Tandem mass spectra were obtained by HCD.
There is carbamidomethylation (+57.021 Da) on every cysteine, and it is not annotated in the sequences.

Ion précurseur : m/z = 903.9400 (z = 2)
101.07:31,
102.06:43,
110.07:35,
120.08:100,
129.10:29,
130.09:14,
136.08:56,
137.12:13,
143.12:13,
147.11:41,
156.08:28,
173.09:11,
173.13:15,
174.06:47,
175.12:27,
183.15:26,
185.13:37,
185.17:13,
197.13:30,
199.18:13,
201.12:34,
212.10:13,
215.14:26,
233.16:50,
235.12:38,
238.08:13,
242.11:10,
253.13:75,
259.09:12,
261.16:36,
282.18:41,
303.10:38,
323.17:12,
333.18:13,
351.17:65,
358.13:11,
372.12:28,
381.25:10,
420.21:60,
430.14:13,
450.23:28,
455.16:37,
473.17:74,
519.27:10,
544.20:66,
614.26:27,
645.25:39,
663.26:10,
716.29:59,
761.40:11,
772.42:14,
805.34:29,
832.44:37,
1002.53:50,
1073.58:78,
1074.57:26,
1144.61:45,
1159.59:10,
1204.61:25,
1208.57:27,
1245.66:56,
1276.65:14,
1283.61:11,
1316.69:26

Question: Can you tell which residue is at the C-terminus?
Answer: Lysine, K.

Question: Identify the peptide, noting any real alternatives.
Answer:
1. (ac)-MESTATAAVAAELVSADK	very strong, 99%

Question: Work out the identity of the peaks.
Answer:
* 102.06 = Imm-E
* 129.10 = y1-H2O
* 130.09 = y1-NH3
* 147.11 = y1
* 173.09 = int. TA
* 174.06 = b1
* 303.10 = b2
* 333.18 = y3
* 372.12 = b3-H2O
* 420.21 = y4
* 473.17 = b4-H2O
* 519.27 = y5
* 544.20 = b5-H2O
* 645.25 = b6-H2O
* 663.26 = b6
* 716.29 = b7-H2O
* 761.40 = y7
* 805.34 = b8
* 832.44 = y8
* 1002.53 = y10
* 1073.58 = y11
* 1144.61 = y12
* 1245.66 = y13
* 1316.69 = y14

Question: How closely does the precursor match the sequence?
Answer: Against the calculated m/z of 903.9431, the error is -3.5 ppm.

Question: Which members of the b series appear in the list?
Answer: b1, b2, b6 and b8.